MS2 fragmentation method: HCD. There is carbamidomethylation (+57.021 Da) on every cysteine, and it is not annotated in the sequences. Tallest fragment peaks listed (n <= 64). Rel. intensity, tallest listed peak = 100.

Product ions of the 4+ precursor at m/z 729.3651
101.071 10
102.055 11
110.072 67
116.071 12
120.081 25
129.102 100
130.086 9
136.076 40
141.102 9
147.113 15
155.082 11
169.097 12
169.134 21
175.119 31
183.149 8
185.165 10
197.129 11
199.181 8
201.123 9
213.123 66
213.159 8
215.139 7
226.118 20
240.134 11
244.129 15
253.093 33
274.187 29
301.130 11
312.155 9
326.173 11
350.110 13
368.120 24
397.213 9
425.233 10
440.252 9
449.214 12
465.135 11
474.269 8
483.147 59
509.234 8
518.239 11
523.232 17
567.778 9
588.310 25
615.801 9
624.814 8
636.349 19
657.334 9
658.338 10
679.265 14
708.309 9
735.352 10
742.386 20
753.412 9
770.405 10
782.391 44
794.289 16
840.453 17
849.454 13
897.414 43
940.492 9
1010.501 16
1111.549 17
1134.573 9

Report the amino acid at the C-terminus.
Arginine, R.

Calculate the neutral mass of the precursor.
First m/z − 1.00728, then × 4: 2913.431 Da.

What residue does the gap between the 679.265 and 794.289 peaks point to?
Peak-to-peak difference 115.024; matches aspartate (D), residue mass 115.027.

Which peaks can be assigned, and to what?
m/z 175.119: y_1
m/z 274.187: y_2
m/z 474.269: y_4
m/z 588.310: y_5
m/z 782.391: y_7
m/z 897.414: y_8
m/z 449.214: y_8 2+
m/z 1010.501: y_9
m/z 1111.549: y_10
m/z 940.492: y_16 2+
m/z 368.120: b_3
m/z 483.147: b_4
m/z 679.265: b_6
m/z 794.289: b_7
m/z 518.239: b_9 2+
m/z 567.778: b_10 2+
m/z 350.110: b_3-H2O
m/z 465.135: b_4-H2O
m/z 509.234: b_9-H2O 2+
m/z 615.801: b_11-NH3 2+
m/z 169.134: internal PV-CO
m/z 185.165: internal IV-CO
m/z 197.129: internal PV
m/z 213.159: internal IV
m/z 215.139: internal TI
m/z 244.129: internal DK
m/z 253.093: internal DH
m/z 301.130: internal YH
m/z 312.155: internal DPV
m/z 440.252: internal PVDK
m/z 101.071: Imm-Q
m/z 102.055: Imm-E
m/z 110.072: Imm-H
m/z 136.076: Imm-Y

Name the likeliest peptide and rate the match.
1. DDHDPVDKIVLQKYHTIN[Deamidated]GHNAEVR: 99%

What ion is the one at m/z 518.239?
What appears at m/z 518.239 is b_9 2+, namely the first 9 residues (DDHDPVDKI), charge 2+.

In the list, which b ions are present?
b3, b4, b6, b7, b9 and b10.

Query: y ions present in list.
y1, y2, y4, y5, y7, y8, y9, y10 and y16.